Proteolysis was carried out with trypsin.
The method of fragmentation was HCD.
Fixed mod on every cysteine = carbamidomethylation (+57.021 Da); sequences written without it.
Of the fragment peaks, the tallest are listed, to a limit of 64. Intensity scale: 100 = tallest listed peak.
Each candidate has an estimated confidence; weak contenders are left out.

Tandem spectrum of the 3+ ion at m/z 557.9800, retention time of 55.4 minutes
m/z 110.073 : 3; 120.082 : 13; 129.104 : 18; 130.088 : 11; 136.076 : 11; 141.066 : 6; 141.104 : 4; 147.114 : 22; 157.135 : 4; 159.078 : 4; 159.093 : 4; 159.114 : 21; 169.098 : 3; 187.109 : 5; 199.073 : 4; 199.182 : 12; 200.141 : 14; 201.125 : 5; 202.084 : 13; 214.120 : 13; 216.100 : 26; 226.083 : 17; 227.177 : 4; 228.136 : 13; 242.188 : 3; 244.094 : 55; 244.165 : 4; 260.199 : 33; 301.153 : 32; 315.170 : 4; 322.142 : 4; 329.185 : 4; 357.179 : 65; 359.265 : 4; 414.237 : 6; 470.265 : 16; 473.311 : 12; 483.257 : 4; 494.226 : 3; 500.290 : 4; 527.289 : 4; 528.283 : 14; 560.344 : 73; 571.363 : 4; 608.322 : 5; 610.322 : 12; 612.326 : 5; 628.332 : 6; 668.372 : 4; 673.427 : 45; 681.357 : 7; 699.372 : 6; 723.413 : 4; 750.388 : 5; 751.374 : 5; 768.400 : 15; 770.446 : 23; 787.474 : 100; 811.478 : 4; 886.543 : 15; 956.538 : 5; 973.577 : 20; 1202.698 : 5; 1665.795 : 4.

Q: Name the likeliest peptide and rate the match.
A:
- NELLGTASVNLSNVLK | 99%

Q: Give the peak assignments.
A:
129.104,y_1-H2O
130.088,y_1-NH3
141.066,internal-GT-H2O
147.114,y_1
159.078,internal-GT
159.114,internal-SV-CO
169.098,internal-SV-H2O
187.109,internal-SV
199.182,internal-LL-CO
200.141,internal-NL-CO
201.125,internal-LS
202.084,internal-SN
214.120,internal-VN
216.100,a_2
226.083,b_2-H2O
227.177,internal-LL
228.136,internal-NL
242.188,y_2-H2O
244.094,b_2
260.199,y_2
301.153,internal-SVN
315.170,internal-NLS
329.185,a_3
357.179,b_3
359.265,y_3
414.237,internal-SVNL
470.265,b_4
473.311,y_4
527.289,b_5
560.344,y_5
610.322,b_6-H2O
628.332,b_6
673.427,y_6
681.357,b_7-H2O
699.372,b_7
768.400,b_8-H2O
770.446,y_7-NH3
787.474,y_7
886.543,y_8
973.577,y_9

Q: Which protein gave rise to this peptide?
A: NEDD4-like E3 ubiquitin-protein ligase WWP2 (WWP2, O00308), residues 93 to 108.